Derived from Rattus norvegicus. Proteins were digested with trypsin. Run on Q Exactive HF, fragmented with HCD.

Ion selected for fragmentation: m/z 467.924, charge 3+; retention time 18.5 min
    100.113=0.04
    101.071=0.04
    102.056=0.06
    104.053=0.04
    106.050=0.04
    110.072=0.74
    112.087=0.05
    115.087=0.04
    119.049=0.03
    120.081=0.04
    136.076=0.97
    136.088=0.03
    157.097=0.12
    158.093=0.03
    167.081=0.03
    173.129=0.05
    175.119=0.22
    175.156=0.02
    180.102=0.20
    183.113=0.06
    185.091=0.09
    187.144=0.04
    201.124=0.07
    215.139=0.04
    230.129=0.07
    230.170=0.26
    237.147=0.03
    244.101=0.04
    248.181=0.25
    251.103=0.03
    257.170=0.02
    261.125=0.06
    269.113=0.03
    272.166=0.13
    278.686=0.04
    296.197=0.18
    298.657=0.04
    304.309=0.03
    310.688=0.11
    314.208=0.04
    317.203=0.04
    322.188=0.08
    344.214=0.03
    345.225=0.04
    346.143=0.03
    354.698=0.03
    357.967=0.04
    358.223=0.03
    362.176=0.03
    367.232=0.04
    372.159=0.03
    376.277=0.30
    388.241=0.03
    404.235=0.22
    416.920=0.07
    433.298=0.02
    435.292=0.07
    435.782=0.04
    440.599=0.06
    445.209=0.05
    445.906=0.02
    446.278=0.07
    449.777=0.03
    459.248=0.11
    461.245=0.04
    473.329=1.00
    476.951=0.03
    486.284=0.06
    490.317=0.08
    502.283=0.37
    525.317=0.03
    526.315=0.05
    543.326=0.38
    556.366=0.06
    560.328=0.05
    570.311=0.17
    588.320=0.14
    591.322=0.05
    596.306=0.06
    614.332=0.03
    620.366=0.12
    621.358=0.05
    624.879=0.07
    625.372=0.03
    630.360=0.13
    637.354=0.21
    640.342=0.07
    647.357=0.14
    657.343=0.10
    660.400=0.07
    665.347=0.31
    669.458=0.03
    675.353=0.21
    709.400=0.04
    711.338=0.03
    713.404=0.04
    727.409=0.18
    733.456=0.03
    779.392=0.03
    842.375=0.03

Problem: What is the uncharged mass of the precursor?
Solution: A neutral mass of 1400.750 Da follows from (m/z − 1.00728) × 3.

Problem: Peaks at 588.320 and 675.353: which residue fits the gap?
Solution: That is a gap of 87.033, so it matches serine (S) (residue mass 87.032).

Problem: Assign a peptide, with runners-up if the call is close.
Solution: (+229.16)-SSPSSPSPTLGR, probability 0.99

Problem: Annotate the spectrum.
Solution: 175.12 [y(1)] | 345.23 [y(3)] | 446.28 [y(4)] | 543.33 [y(5)] | 272.17 [y(5)²⁺] | 630.36 [y(6)] | 727.41 [y(7)] | 317.20 [b(1)] | 404.24 [b(2)] | 588.32 [b(4)] | 675.35 [b(5)] | 158.09 [y(1)-NH3] | 525.32 [y(5)-H2O] | 709.40 [y(7)-H2O] | 570.31 [b(4)-H2O] | 657.34 [b(5)-H2O] | 560.33 [a(4)] | 647.36 [a(5)] | 112.09 [Imm-R-NH3] | 230.17 [tag ion]

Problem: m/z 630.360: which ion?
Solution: m/z 630.360 is y(6): the last 6 residues (SPTLGR), charge 1+.

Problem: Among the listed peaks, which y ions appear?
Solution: y1, y3, y4, y5, y6 and y7.

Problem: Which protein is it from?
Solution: Transmembrane protein 245 (Tmem245, D3ZXD8), residues 323 to 334.

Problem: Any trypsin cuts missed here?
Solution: There are none.